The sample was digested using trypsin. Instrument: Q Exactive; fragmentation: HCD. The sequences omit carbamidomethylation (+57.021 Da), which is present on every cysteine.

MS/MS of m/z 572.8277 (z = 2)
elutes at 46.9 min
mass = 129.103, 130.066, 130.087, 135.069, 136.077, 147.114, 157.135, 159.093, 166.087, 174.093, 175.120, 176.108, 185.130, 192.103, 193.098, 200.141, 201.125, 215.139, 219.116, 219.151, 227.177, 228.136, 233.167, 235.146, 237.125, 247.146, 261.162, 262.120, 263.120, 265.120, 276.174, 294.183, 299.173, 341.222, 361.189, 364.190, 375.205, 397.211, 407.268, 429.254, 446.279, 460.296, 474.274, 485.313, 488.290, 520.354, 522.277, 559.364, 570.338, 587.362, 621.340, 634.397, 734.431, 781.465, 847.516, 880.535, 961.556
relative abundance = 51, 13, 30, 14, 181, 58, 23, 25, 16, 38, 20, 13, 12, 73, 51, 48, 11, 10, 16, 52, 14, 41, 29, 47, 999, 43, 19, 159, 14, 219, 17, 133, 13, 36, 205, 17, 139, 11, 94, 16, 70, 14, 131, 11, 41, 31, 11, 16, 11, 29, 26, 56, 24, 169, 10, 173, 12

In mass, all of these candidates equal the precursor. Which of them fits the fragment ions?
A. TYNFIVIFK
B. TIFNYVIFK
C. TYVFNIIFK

Candidate C: TYVFNIIFK. Matched ions (b and y): 5 for A, 4 for B and 9 for C.

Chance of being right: 0.99
Peaks accounted for: 147.114 -> y1, 294.183 -> y2, 407.268 -> y3, 520.354 -> y4, 634.397 -> y5, 781.465 -> y6, 880.535 -> y7, 265.120 -> b2, 364.190 -> b3, 129.103 -> y1-H2O, 130.087 -> y1-NH3, 276.174 -> y2-H2O, 237.125 -> a2, 200.141 -> internal NI-CO, 219.151 -> internal VF-CO, 227.177 -> internal II, 228.136 -> internal NI, 233.167 -> internal IF-CO, 247.146 -> internal VF, 261.162 -> internal IF, 262.120 -> internal FN, 341.222 -> internal NII, 361.189 -> internal VFN, 375.205 -> internal FNI, 474.274 -> internal VFNI, 488.290 -> internal FNII, 136.077 -> imm Y